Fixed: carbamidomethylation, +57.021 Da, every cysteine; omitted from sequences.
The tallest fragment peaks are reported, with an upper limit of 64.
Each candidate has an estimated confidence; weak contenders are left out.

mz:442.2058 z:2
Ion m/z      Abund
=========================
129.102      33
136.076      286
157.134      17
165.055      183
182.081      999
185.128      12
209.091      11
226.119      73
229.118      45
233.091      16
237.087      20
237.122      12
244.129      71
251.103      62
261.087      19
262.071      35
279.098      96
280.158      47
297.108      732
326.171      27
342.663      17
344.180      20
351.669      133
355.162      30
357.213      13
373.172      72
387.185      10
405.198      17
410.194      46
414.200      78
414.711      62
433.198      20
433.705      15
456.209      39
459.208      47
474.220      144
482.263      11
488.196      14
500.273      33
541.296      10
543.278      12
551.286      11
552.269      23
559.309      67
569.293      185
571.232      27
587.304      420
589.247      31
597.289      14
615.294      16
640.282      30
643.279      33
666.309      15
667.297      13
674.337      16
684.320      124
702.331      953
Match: DKETIDY (very high, 99%)
Modified residues: none | Molecular formula: C38H58N8O16 | Precursor mass error: -0.0 ppm | Matched intensity: 84% | Backbone bonds with an ion: 5 of 6 | Neutral mass: 882.397 Da | Order not fixed by the main ion series: D1-K2
Peak identities: 136.076: immonium Y | 182.081: y1 | 226.119: b2-H2O | 229.118: internal ID | 244.129: b2 | 279.098: y2-H2O | 297.108: y2 | 326.171: internal ETI-H2O | 342.663: b6-H2O++ | 344.180: internal ETI | 351.669: b6++ | 355.162: b3-H2O | 373.172: b3 | 410.194: y3 | 433.198: precursor-H2O++ | 456.209: b4-H2O | 459.208: internal ETID | 474.220: b4 | 559.309: a5 | 569.293: b5-H2O | 587.304: b5 | 640.282: y5 | 674.337: a6 | 684.320: b6-H2O | 702.331: b6

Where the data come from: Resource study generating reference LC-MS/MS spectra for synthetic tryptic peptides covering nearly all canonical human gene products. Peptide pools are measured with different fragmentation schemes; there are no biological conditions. Sample details: run type: standard. Precursors were fragmented using HCD. The sample consists of synthetic peptides.